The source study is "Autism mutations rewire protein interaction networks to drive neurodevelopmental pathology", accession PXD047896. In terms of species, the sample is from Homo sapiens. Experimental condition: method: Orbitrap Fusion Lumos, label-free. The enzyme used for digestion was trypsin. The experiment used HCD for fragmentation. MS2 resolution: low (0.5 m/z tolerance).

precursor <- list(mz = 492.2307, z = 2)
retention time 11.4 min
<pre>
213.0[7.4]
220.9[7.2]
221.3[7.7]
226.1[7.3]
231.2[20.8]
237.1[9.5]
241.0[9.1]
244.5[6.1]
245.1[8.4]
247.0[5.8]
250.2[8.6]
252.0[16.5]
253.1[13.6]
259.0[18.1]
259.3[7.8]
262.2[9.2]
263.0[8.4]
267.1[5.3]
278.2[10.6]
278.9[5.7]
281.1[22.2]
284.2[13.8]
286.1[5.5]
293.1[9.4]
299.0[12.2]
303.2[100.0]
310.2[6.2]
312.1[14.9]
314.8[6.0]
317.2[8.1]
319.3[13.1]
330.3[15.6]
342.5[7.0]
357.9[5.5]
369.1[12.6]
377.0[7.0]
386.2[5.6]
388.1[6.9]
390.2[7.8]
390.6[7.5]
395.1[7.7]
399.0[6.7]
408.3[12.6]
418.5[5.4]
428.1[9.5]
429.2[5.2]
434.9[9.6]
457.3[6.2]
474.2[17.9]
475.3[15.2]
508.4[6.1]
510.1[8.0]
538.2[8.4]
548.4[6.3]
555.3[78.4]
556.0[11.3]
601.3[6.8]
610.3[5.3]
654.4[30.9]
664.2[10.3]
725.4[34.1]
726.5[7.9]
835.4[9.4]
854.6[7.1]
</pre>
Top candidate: EEAVHDQR [confident, 99%]
Modified residues: none
Molecular formula: C39H62N14O16
Calculated mass: 982.4468 Da
Precursor error: +0.0 ppm
Share of listed intensity explained: 42%
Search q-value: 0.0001
From protein: Coiled-coil domain-containing protein 8 (CCDC8, Q9H0W5)
Order not shown by the fragments: H5-D6, Q7-R8
Marked peaks:
| m/z | ion |
|---|---|
| 231.2 | a2 |
| 241.0 | b2-H2O |
| 259.0 | b2 |
| 278.2 | y4++ |
| 286.1 | y2-NH3 |
| 303.2 | y2 |
| 312.1 | b3-H2O |
| 429.2 | b4 |
| 555.3 | y4 |
| 654.4 | y5 |
| 725.4 | y6 |
| 726.5 | y6 isotope |